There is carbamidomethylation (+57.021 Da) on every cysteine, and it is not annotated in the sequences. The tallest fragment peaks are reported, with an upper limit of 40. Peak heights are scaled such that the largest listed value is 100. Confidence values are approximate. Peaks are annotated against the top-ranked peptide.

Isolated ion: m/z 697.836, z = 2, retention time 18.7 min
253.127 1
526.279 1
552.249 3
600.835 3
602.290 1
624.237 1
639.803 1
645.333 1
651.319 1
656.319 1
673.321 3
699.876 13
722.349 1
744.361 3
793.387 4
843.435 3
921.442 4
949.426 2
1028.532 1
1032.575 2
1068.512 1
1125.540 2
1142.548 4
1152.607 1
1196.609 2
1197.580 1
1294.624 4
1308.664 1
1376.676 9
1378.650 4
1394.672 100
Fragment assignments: y2 253.13 | y5 552.25 | b6 602.29 | a7 645.33 | y6 651.32 | b7 673.32 | y7 722.35 | b8 744.36 | y8 793.39 | b9 843.44 | y9 921.44 | y10 1068.51 | y11 1125.54 | b12 1142.55 | precursor 1394.67
Ranking:
  TPAGFQAAVNANPH - 0.99
Monoisotopic mass: 1393.6739 Da | Bonds covered: 8 of 13 | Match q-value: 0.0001 | Protein: Uncharacterized protein (PDIGIT_LOCUS8828, A0A9W4UK71) | Protein's organism: Periconia digitata

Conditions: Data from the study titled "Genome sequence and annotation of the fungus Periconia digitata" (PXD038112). Organism(s): Periconia digitata. Sample details: strain: Y3 (CNCM I-4278); material: mycelium. Digestion of the proteins employed trypsin. Acquisition instrument: timsTOF Pro.